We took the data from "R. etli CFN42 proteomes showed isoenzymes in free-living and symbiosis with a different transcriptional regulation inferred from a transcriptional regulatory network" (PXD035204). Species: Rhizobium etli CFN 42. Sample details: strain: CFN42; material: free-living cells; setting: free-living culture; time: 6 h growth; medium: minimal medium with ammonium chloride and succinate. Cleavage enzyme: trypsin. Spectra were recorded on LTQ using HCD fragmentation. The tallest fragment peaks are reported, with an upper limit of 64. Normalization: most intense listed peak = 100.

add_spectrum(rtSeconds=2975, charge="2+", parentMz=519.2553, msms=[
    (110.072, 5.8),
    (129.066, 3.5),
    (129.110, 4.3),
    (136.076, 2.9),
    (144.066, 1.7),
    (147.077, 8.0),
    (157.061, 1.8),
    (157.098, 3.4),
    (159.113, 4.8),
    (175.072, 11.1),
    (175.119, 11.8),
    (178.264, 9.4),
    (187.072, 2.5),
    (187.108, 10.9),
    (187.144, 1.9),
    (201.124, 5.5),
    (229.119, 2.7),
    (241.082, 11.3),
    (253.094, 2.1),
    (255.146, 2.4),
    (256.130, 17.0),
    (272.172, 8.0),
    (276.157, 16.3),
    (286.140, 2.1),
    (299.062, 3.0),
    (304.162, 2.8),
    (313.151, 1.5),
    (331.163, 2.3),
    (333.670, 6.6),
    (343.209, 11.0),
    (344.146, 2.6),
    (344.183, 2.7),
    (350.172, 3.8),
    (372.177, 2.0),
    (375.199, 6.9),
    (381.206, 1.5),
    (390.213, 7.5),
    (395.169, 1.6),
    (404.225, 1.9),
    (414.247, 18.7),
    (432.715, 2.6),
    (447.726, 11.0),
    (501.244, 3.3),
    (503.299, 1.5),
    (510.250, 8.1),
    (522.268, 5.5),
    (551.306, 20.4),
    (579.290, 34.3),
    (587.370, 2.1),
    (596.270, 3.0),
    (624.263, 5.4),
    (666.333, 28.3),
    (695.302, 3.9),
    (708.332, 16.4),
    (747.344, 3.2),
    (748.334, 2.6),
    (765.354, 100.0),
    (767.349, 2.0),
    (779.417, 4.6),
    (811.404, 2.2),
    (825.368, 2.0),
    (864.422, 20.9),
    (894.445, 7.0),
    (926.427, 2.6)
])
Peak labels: 175.119 (y1) | 272.172 (y2) | 343.209 (y3) | 414.247 (y4) | 551.306 (y5) | 276.157 (y5^2) | 666.333 (y6) | 333.670 (y6^2) | 779.417 (y7) | 390.213 (y7^2) | 894.445 (y8) | 447.726 (y8^2) | 144.066 (b1) | 372.177 (b3) | 624.263 (b5) | 695.302 (b6) | 255.146 (y2-17) | 381.206 (y7-18^2) | 241.082 (b2-18) | 748.334 (b7-18) | 344.183 (a3) | 596.270 (a5) | 510.250 (precursor-18^2) | 344.146 (int DID) | 395.169 (int DHAA) | 110.072 (H immonium)
Call: (+42.01)-TDIDHAAPR
ID confidence: secure
Also possible: n/a
Mods: acetylation on the N-terminus; Calculated monoisotopic mass: 1036.4938 Da; Precursor error: +2.2 ppm; Cleavages seen: 8 of 8; Source protein: SURF1-like protein (NXC12_CH00983, A0AAN1BD60); Protein positions: 2-10; Precursor neutral mass: 1036.496 Da
Probable second peptide in the scan: SSVGEGFAER [z=2] - 175.072 (b2) | 304.162 (y2) | 331.163 (b4) | 375.199 (y3) | 522.268 (y4) | 579.290 (y5) | 708.332 (y6) | 765.354 (y7) | 864.422 (y8)